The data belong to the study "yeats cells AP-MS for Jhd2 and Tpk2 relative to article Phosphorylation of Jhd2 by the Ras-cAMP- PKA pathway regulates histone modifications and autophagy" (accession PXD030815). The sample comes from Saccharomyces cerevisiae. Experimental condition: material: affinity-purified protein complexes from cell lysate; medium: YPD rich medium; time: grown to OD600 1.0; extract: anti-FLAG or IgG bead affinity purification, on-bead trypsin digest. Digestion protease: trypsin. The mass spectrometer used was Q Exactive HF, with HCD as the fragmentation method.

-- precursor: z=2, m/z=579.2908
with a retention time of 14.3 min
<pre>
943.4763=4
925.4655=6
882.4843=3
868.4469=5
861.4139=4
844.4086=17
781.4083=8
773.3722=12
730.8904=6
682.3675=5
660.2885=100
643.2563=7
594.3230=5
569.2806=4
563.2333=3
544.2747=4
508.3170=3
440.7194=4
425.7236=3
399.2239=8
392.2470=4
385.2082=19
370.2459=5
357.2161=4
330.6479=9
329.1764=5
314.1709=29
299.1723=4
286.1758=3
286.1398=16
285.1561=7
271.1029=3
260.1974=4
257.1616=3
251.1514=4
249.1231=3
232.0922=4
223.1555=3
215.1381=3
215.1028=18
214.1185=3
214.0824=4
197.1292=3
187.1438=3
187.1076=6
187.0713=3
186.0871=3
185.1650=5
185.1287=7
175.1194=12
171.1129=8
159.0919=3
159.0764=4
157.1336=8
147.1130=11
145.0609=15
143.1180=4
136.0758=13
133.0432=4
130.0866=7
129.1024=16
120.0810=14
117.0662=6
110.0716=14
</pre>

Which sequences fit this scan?
VDVAIPC[Carbamidomethyl]NNR, 0.99

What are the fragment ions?
imm C(cam) 133.0432, internal VA-CO 143.1180, internal AI-CO 157.1336, internal VA 171.1129, y1 175.1194, internal AI 185.1287, a2 187.1076, b2 215.1028, internal DVA 286.1398, a3 286.1758, b3 314.1709, y5++ 330.6479, a4 357.2161, b4 385.2082, internal DVAI 399.2239, y4 563.2333, y5-NH3 643.2563, y5 660.2885, y6 773.3722, y7 844.4086, y8 943.4763

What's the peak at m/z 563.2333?
m/z 563.2333 represents y4, namely the last 4 residues (CNNR), charge 1+.